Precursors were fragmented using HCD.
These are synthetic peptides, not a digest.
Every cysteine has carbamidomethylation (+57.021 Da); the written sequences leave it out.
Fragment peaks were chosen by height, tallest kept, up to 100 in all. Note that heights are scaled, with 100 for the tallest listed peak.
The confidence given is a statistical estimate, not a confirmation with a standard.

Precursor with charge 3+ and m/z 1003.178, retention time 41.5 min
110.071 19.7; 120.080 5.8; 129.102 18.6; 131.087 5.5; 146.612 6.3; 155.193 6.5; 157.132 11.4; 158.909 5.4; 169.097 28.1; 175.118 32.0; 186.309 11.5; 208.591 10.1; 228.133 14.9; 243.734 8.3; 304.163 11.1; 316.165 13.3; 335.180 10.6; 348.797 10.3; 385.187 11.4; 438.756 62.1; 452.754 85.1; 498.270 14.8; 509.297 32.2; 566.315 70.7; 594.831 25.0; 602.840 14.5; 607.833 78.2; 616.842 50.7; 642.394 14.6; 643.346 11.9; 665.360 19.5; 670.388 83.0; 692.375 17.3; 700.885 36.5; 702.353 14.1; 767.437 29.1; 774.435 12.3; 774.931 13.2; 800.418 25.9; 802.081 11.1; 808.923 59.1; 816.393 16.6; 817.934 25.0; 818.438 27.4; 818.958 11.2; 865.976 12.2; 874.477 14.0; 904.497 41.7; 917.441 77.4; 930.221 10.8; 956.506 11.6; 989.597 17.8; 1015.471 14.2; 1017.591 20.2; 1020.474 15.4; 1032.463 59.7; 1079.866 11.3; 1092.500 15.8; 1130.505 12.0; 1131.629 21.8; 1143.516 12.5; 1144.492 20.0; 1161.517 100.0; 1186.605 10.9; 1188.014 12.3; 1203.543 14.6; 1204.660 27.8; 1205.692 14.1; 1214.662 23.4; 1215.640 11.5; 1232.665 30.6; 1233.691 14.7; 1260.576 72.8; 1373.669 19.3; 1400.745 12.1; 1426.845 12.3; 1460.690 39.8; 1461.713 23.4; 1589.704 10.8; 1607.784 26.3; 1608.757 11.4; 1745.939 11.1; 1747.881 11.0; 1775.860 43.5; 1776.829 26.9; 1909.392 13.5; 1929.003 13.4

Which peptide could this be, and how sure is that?
#1 ALLRSEPHLNTPAFSLVEDTNGNQVER - 0.99

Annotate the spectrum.
1161.517 y10+, 452.754 b8++, 670.388 b6+, 607.833 b11-H2O++, 917.441 y8+, 1260.576 y11+, 566.315 b10++, 1032.463 y9+, 808.923 b15-H2O++, 616.842 b11++, 1775.860 y16+, 904.497 b8+, 1460.690 y13+, 700.885 b13++, 509.297 b9++, 175.118 y1+, 1232.665 b11+, 767.437 b7+, 169.097 int PA, 818.438 b15++ isotope, 1607.784 y14+, 817.934 b15++, 1214.662 b11-H2O+, 1131.629 b10+, 1017.591 b9+, 1144.492 y10-NH3+, 110.071 imm. H, 665.360 b12++, 1373.669 y12+, 692.375 b13-NH3++, 816.393 y7+, 228.133 int LN, 642.394 a6+, 702.353 y6+, 874.477 b16++, 316.165 int PAF, 774.931 b14++ isotope, 1143.516 y10-H2O+, 774.435 b14++, 865.976 b16-NH3++, 1400.745 b13+, 1215.640 b11-NH3+, 157.132 a2+, 304.163 y2+, 120.080 imm. F

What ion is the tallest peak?
The signal at m/z 1161.517 is annotated y10+: the last 10 residues (EDTNGNQVER), charge 1+.